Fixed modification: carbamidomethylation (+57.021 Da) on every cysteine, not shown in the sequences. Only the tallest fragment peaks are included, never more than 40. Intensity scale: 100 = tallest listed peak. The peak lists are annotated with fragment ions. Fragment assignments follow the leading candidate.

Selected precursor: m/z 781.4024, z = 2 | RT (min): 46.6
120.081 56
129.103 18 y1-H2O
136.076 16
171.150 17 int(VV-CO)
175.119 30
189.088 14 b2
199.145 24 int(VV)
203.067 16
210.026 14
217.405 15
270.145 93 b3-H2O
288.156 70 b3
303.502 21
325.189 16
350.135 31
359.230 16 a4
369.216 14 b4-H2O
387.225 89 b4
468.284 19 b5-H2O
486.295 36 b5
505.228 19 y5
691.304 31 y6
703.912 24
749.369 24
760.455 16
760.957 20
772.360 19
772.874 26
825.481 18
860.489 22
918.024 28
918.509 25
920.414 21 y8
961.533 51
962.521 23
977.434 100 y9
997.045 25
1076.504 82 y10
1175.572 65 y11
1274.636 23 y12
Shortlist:
1) STVVVVGTQWGDEGK: 99%
Formula: C68H108N18O24; Calculated monoisotopic mass: 1560.7784 Da; Explained intensity: 58%; Backbone bonds with an ion: 8 of 14; Measured neutral mass: 1560.790 Da

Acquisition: The sample was prepared from Cohnella sp. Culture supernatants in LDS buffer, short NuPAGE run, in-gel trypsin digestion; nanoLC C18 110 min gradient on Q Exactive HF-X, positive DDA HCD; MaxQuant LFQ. Experimental condition: strain: 56 VKM B-36720; genome: JAZDQE000000000; material: culture supernatant (secretome); extract: in-gel tryptic digest. Proteins were subjected to digestion with trypsin. Fragmented by HCD.